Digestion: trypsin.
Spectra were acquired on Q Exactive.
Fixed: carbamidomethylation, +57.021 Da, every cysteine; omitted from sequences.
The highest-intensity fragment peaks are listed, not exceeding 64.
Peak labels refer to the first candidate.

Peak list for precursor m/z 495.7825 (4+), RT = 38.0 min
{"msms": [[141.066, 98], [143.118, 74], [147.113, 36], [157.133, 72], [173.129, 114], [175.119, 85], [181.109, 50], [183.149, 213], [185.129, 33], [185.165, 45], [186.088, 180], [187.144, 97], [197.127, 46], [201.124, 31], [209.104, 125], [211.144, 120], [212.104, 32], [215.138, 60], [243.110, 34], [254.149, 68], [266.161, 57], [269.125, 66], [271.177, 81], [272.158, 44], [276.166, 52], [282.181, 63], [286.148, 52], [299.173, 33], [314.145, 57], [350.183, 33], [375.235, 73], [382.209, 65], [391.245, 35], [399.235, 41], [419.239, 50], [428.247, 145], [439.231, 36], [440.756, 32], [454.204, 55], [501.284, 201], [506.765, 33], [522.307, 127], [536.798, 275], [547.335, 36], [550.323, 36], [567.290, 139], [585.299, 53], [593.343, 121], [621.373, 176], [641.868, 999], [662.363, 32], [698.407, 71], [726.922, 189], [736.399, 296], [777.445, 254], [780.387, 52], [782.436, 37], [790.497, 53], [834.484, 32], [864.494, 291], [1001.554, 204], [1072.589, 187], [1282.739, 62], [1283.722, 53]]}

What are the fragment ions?
157.133 = int AL-CO | 173.129 = int VT-CO | 175.119 = y1 | 181.109 = int AH-CO | 183.149 = int LP-CO | 185.129 = int AL | 186.088 = b3 | 187.144 = int LT-CO | 197.127 = int LT-H2O | 201.124 = int VT | 209.104 = int AH | 211.144 = int LP | 215.138 = int LT | 243.110 = b4 | 266.161 = int HK | 276.166 = y2 | 282.181 = int PIA | 299.173 = int GGAL | 314.145 = b5 | 375.235 = y3 | 419.239 = int PIAH | 428.247 = y11(3+) | 501.284 = y8(2+) | 522.307 = y4 | 536.798 = y9(2+) | 547.335 = int PIAHK | 567.290 = b8-H2O | 585.299 = b8 | 593.343 = y10(2+) | 621.373 = y5 | 641.868 = y11(2+) | 662.363 = int PIAHKD | 698.407 = y12(2+) | 726.922 = y13(2+) | 736.399 = y6 | 777.445 = y14(2+) | 864.494 = y7 | 1001.554 = y8 | 1072.589 = y9 | 1282.739 = y11

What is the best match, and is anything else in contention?
GAGGALTGLPIAHKDVFVTR
Confidence in the match: almost certain, 99%

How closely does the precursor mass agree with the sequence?
The calculated m/z equals 495.7811; accordingly, the error equals +2.8 ppm.

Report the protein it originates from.
Glutamyl-tRNA(Gln) amidotransferase subunit A (gatA, A0AAQ0F7X7, Burkholderia cepacia), residues 62 to 81; the same sequence is also encoded elsewhere (other genes: 1).

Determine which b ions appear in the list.
b3, b4, b5 and b8.